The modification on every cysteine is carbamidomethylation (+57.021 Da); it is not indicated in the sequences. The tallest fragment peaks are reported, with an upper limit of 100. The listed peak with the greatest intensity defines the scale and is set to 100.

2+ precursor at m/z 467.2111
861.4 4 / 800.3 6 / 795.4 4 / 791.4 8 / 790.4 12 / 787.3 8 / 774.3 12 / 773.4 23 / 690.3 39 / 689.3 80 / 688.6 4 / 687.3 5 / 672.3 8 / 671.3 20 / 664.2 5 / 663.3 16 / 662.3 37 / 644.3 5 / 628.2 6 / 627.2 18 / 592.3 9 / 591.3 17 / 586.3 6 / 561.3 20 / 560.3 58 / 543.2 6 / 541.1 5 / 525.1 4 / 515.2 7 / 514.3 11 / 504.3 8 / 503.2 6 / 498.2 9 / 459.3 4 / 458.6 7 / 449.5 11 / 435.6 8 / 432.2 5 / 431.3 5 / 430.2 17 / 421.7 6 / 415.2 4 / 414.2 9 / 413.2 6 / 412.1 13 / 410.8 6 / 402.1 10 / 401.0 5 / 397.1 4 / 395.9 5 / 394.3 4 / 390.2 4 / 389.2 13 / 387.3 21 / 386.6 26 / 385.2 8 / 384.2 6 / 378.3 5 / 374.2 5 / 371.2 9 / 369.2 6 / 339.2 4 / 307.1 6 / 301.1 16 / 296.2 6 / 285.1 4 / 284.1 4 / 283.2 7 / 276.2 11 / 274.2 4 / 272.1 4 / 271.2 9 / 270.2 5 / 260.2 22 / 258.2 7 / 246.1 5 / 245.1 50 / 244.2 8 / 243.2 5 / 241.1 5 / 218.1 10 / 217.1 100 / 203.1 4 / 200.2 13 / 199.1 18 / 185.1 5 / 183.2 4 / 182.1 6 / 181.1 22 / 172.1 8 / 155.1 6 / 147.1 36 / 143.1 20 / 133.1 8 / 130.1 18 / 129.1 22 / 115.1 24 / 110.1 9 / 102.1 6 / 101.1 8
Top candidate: DEEGNEIK, probability 99%
Modified residues: none; Error: -1.1 ppm; Share of listed intensity explained: 39%; Backbone bonds with an ion: 6 of 7; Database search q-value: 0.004; Protein's organism: Mus musculus
Peaks accounted for:
217.1 → a2+
689.3 → y6+
560.3 → y5+
245.1 → b2+
690.3 → y6+ iso1
147.1 → y1+
260.2 → y2+
129.1 → y1-H2O+
671.3 → y6-H2O+
561.3 → y5+ iso1
389.2 → y3+
371.2 → y3-H2O+
787.3 → b7+
503.2 → y4+
374.2 → b3+
390.2 → y3+ iso1

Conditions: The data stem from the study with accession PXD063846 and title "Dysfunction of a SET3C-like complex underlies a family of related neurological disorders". Source organism: Mus musculus. Proteins were proteolysed with trypsin. Dissociation method: HCD. MS2 resolution: low (0.5 m/z tolerance).